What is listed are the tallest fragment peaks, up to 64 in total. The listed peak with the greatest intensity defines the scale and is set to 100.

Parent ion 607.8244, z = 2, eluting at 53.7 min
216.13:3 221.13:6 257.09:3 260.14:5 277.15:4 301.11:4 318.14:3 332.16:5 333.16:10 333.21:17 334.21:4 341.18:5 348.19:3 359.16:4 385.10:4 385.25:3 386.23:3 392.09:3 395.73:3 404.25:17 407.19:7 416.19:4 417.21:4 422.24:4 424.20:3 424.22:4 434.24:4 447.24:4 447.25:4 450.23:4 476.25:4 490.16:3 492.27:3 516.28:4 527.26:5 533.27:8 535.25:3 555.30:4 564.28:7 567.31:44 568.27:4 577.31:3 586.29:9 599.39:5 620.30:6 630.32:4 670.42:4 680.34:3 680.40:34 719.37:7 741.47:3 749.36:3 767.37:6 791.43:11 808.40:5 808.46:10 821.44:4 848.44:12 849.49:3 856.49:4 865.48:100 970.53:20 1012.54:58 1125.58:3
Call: TTFGQLYASVK
Match probability: 0.99
Mods: none
Molecular formula: C56H87N13O17
Monoisotopic mass: 1213.6343 Da
From protein: Zona pellucida protein AX 4 isoform X1 (zpax4, A0A6P6PNG0)
Stretches of unproven order: S9-K11
Peak assignments:
* 865.48 = y8
* 1012.54 = y9
* 567.31 = y5
* 680.40 = y6
* 333.21 = y3
* 404.25 = y4
* 848.44 = y8-NH3
* 791.43 = y7-NH3
* 808.46 = y7
* 407.19 = b4
* 332.16 = b3-H2O
* 476.25 = int(QLYA)
* 277.15 = int(LY)
* 630.32 = b6-H2O
* 395.73 = y7-H2O²⁺
* 535.25 = b5
* 386.23 = y4-H2O
* 348.19 = int(LYA)

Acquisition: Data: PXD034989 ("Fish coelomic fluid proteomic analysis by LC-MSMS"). The protease used was trypsin. The instrument used was timsTOF Pro.